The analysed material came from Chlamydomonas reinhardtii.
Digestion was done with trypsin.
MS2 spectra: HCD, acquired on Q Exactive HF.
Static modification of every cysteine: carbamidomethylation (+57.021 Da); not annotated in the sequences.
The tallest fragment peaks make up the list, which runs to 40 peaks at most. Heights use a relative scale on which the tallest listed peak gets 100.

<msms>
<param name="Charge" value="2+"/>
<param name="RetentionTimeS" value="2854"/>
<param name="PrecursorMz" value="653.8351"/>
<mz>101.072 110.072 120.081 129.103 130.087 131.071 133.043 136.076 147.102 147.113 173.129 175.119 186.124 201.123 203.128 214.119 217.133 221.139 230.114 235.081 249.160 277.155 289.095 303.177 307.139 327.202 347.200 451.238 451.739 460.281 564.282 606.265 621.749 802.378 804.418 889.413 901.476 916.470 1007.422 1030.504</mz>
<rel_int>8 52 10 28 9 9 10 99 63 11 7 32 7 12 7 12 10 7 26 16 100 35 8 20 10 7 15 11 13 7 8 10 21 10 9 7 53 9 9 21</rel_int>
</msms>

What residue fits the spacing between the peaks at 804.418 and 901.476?
A residue mass of 97.053, that of proline (P), matches the observed gap of 97.058.

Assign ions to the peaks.
- 175.12: y1
- 347.20: y3
- 460.28: y4
- 804.42: y7
- 901.48: y8
- 451.24: y8^2
- 1030.50: y9
- 277.16: b2
- 249.16: a2
- 101.07: imm(Q)
- 136.08: imm(Y)
- 451.74: y8^2 13C

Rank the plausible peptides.
LYEPSEQIATR (98%)

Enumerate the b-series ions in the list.
b2.